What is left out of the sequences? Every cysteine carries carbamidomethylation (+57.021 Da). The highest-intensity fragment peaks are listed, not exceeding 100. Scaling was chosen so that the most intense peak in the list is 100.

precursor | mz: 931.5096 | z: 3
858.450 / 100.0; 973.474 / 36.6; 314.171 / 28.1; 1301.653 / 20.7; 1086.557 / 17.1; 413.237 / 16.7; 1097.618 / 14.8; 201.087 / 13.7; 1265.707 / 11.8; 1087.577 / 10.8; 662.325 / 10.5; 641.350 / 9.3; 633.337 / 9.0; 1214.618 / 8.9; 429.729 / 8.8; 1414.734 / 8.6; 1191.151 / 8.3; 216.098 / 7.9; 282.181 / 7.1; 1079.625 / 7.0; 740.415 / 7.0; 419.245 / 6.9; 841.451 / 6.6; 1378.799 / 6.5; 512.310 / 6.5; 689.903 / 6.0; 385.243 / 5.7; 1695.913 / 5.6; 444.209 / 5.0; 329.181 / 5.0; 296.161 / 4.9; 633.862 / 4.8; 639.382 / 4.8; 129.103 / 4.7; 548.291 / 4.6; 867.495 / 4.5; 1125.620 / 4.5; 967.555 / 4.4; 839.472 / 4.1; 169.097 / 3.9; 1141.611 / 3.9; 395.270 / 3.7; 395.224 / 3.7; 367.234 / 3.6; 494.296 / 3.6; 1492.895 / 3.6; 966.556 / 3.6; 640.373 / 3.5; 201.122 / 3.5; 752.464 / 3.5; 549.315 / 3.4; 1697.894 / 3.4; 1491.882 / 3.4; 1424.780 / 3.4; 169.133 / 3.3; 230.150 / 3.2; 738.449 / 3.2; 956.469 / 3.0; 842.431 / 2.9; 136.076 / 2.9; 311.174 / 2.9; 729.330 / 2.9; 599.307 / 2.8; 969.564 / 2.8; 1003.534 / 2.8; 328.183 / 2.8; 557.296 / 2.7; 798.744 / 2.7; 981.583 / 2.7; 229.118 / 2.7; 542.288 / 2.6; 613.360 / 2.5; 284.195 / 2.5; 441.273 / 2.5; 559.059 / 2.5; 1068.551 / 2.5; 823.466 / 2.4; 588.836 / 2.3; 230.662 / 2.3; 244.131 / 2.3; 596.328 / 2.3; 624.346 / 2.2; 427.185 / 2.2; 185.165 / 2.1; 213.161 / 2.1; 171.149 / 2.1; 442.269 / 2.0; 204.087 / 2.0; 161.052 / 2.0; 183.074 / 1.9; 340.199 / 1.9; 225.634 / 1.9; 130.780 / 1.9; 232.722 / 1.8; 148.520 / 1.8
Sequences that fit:
1. EALVVEVTKQPAIISQLDPVNERML, 0.99
Chemical formula: C123H210N32O39S
Calculated mass: 2791.5154 Da
Mass error: -3.0 ppm
Bond coverage: 19 of 24
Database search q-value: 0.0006
From protein: ATP-dependent RNA helicase A (DHX9, Q08211)
Residues: 1108-1132
Specificity: one end was not made by the enzyme
Peak annotations: int. PA 169.097 | b_2-H2O 183.074 | int. LV-CO 185.165 | b_2 201.087 | int. VT 201.122 | int. LV 213.161 | int. SQ 216.098 | int. VE 229.118 | int. TK 230.150 | int. PAI 282.181 | int. ALV 284.195 | b_3-H2O 296.161 | int. PVN 311.174 | b_3 314.171 | int. ISQ 329.181 | a_4 385.243 | b_4-H2O 395.224 | b_4 413.237 | y_3 419.245 | y_7^2+ 429.729 | int. LVVE 441.273 | int. IISQ 442.269 | int. SQLD 444.209 | b_5-H2O 494.296 | b_5 512.310 | y_4 548.291 | b_10^2+ 549.315 | b_11-H2O^2+ 588.836 | y_10-NH3^2+ 599.307 | b_12-H2O^2+ 624.346 | b_6 641.350 | y_5 662.325 | b_13^2+ 689.903 | b_7 740.415 | b_8-H2O 823.466 | b_8 841.451 | y_7 858.450 | b_9 969.564 | y_8 973.474 | y_9-H2O 1068.551 | b_10-H2O 1079.625 | y_9 1086.557 | b_10 1097.618 | y_10 1214.618 | b_12 1265.707 | y_11 1301.653 | b_13 1378.799 | y_12 1414.734 | b_14 1491.882 | b_14 isotope 1492.895 | y_15 1695.913

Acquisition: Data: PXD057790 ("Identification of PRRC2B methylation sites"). Derived from Homo sapiens. Anti-HA immunoprecipitation from HEK 293T cells; S-trap digestion with chymotrypsin, reduction and alkylation, Oasis HLB cleanup; nanoAcquity nanoLC on Q Exactive Plus, DDA Top10; Proteome Discoverer search for arginine methylation. Sample details: strain: HEK 293T; extract: chymotrypsin digest. The peptides result from digestion with chymotrypsin. Fragmentation method: HCD.